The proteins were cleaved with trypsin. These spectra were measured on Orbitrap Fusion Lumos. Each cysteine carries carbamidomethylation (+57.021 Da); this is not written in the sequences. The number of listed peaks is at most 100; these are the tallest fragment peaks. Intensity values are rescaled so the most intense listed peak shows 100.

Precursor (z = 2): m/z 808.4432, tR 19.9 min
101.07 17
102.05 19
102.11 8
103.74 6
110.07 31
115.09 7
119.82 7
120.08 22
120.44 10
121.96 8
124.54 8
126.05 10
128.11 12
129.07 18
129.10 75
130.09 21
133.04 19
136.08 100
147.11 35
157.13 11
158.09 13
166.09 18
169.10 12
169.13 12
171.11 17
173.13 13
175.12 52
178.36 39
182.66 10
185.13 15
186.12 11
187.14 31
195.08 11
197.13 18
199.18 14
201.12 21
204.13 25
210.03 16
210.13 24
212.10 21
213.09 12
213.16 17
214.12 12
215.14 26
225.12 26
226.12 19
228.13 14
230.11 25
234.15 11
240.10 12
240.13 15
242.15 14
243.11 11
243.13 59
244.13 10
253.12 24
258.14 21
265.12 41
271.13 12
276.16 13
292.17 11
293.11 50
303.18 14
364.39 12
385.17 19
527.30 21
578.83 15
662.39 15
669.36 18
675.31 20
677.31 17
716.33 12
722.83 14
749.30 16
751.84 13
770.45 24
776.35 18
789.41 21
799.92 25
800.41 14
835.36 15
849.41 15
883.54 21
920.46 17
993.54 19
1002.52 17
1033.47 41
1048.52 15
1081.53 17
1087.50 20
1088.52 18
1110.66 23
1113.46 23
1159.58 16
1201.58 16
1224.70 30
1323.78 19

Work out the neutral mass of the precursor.
1614.872 Da, calculated as (m/z − 1.00728) × 2.

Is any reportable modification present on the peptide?
Negative.

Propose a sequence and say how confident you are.
1) YEVNNLLRPQIEK, firm, 99%

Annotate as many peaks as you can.
101.07 -> Q immonium | 102.05 -> E immonium | 129.10 -> y1-H2O | 130.09 -> y1-NH3 | 136.08 -> Y immonium | 147.11 -> y1 | 258.14 -> y2-H2O | 265.12 -> a2 | 276.16 -> y2 | 293.11 -> b2 | 662.39 -> y11^2 | 716.33 -> b6-NH3 | 770.45 -> y6 | 799.92 -> precursor-NH3^2 | 883.54 -> y7 | 1002.52 -> b8 | 1110.66 -> y9 | 1224.70 -> y10 | 1323.78 -> y11

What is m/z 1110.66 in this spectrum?
The m/z 1110.66 peak is y9, meaning the last 9 residues (NLLRPQIEK), charge 1+.

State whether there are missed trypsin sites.
The peptide contains none.

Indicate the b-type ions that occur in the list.
b2 and b8.